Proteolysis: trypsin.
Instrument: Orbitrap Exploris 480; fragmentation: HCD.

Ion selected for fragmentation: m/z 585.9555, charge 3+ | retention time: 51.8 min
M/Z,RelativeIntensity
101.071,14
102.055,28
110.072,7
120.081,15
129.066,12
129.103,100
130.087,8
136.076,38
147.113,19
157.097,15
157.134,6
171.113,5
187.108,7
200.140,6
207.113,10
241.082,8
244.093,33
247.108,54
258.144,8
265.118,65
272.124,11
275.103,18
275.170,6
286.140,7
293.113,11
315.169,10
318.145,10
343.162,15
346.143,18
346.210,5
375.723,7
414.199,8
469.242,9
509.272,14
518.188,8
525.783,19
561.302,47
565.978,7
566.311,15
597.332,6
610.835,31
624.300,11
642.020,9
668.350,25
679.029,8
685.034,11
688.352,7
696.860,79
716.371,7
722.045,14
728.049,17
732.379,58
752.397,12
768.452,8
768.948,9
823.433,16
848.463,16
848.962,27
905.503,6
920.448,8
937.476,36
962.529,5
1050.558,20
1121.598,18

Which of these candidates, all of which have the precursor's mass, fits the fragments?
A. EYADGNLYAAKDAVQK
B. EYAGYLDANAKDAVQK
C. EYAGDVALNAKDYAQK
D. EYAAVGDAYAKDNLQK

C = EYAGDVALNAKDYAQK. Series b and y, matched ions: 6 for A, 6 for B, 18 for C and 7 for D.

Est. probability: 99%
Peak labels: 147.113 y1 +K, 275.170 y2 +Q, 346.210 y3 +A, 509.272 y4 +Y, 624.300 y5 +D, 752.397 y6 +K, 823.433 y7 +A, 937.476 y8 +N, 469.242 y8²⁺, 1050.558 y9 +L, 525.783 y9²⁺, 1121.598 y10 +A, 561.302 y10²⁺, 610.835 y11²⁺ +V, 668.350 y12²⁺ +D, 696.860 y13²⁺ +G, 732.379 y14²⁺ +A, 293.113 b2 +EY, 129.103 y1-H2O, 130.087 y1-NH3, 258.144 y2-NH3, 920.448 y8-NH3, 688.352 y13-NH3²⁺, 275.103 b2-H2O, 346.143 b3-H2O, 518.188 b5-H2O, 102.055 a1, 265.118 a2, 129.066 int. AG, 171.113 int. VA, 200.140 int. AK, 244.093 int. AGD, 272.124 int. GDV, 286.140 int. DVA, 315.169 int. AKD, 343.162 int. AGDV, 101.071 imm Q, 136.076 imm Y